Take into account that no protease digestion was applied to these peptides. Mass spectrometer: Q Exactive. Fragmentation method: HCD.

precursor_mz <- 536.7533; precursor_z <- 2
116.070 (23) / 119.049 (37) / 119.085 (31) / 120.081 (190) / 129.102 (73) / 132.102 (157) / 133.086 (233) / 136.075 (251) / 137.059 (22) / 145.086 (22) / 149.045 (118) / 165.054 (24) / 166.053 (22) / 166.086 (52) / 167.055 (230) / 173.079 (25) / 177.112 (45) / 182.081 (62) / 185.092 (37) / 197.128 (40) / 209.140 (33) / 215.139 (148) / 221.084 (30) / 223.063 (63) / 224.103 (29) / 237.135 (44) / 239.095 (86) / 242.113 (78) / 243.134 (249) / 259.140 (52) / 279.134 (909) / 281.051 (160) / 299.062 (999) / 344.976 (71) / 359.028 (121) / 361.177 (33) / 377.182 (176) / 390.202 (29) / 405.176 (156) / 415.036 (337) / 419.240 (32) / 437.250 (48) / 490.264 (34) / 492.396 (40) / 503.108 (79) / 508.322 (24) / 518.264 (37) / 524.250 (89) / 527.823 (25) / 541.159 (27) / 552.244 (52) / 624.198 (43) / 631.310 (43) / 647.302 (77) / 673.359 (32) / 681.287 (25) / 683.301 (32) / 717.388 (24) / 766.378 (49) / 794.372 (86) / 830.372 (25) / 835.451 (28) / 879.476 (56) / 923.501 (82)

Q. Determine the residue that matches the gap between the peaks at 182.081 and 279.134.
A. Gap 97.053: proline (P), residue mass 97.053.

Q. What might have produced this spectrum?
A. LEFPSGYPY (prob. 99%)

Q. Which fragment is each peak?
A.
- imm(F), 120.081
- imm(Y), 136.075
- y1, 182.081
- a2, 215.139
- int(PSG-H2O), 224.103
- int(PSG), 242.113
- b2, 243.134
- y2, 279.134
- b3, 390.202
- int(PSGY), 405.176
- b6, 631.310
- y6, 683.301
- a7, 766.378
- b7, 794.372
- y7, 830.372

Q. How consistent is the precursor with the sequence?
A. Calc. m/z 536.7529, error +0.7 ppm.

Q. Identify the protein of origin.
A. Ubiquitin-conjugating enzyme E2 C (UBE2C, O00762), residues 83 to 91.

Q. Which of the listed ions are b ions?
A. b2, b3, b6 and b7.